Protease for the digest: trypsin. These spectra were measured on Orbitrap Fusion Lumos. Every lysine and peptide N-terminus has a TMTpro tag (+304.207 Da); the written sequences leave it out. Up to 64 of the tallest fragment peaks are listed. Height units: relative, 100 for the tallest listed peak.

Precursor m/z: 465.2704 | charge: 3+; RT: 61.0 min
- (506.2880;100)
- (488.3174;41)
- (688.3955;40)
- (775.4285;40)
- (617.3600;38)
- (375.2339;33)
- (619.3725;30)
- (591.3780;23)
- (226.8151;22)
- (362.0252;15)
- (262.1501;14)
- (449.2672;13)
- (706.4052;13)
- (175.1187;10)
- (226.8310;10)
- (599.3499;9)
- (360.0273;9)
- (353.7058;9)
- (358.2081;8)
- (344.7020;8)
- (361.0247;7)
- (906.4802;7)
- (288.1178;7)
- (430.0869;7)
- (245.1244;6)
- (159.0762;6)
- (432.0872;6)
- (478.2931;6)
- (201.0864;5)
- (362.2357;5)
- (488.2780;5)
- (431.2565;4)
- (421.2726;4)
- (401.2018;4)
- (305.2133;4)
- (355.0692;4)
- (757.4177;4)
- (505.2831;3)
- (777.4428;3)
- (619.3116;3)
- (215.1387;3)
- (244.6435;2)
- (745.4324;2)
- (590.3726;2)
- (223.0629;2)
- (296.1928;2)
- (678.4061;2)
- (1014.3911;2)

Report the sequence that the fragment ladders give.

The uncharged mass of the precursor at m/z 465.2704 (3+) is 1392.789 Da.

y ions: C-terminus first, starting mass water plus a proton (19.018):
y1 175.1187: +156.1009 = R
y2 262.1501: +87.0314 = S
y3 375.2339: +113.0838 = L/I
y4 488.3174: +113.0835 = L/I
y5 617.3600: +129.0426 = E
y6 688.3955: +71.0355 = A
y7 775.4285: +87.0330 = S
MH+ minus the last y ion: 618.37 = a gap, left open

b ladder (N-terminus first), start = proton (1.007):
b1 362.2357: +361.2284 = G with the terminal +304.21
b2 449.2672: +87.0315 = S
b3 506.2880: +57.0208 = G
b4 619.3725: +113.0845 = L/I
b5 706.4052: +87.0327 = S
b6 777.4428: +71.0376 = A
b7 906.4802: +129.0374 = E

The matched sequence, GSGISAEILSR, has a theoretical mass of 1392.790 Da. Caveat: nothing in these steps tells L from I.

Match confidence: high
Marked peaks: y1 (175.1187); y2 (262.1501); y3 (375.2339); y4 (488.3174); y5 (617.3600); y6 (688.3955); y6++ (344.7020); y7 (775.4285); b1 (362.2357); b2 (449.2672); b3 (506.2880); b4 (619.3725); b5 (706.4052); b6 (777.4428); b7 (906.4802); y2-NH3 (245.1244); y3-NH3 (358.2081); y5-H2O (599.3499); y7-H2O (757.4177); b2-H2O (431.2565); b3-H2O (488.2780); a2 (421.2726); a3 (478.2931); a4 (591.3780); a5 (678.4061); int. SA (159.0762); int. AE (201.0864); int. SAE (288.1178); int. ISAE (401.2018); cleaved tag (305.2133)